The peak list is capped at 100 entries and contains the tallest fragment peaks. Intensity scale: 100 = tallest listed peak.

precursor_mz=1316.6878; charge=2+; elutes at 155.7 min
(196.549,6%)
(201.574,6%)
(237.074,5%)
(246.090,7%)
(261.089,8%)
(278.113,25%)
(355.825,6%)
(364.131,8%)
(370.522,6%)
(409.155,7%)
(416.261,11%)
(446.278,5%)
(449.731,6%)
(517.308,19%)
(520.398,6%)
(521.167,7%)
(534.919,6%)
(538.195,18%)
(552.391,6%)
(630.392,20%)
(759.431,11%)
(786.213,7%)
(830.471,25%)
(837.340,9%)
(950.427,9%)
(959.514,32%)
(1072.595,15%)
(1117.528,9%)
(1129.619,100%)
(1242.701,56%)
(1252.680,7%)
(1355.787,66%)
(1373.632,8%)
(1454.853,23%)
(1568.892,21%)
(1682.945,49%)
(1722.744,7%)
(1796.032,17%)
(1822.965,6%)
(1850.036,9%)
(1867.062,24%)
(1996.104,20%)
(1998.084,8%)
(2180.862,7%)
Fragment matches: 246.090 int(NM), 261.089 b2-NH3, 278.113 b2, 409.155 b3, 416.261 y3, 517.308 y4, 521.167 b4-NH3, 538.195 b4, 630.392 y5, 759.431 y6, 830.471 y7, 837.340 b7, 950.427 b8, 959.514 y8, 1072.595 y9, 1129.619 y10, 1242.701 y11, 1355.787 y12, 1373.632 b12-NH3, 1454.853 y13, 1568.892 y14, 1682.945 y15, 1796.032 y16, 1850.036 y17-NH3, 1867.062 y17, 1996.104 y18
Best candidate: YNMEVEALNNVLLGLEAELTQLR
Est. probability: 99%
Close rivals: none in contention
Modifications: none
Elemental formula: C115H190N30O38S
Monoisotopic mass: 2631.3578 Da
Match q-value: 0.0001
Order taken from the database: Y1-N2, Q21-R23

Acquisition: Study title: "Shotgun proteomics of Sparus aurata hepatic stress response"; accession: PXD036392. Sample: Sparus aurata. Sample conditions: material: liver; trial: net handling; time: 45 days. Peptides were generated by digestion with trypsin. The data come from Q Exactive.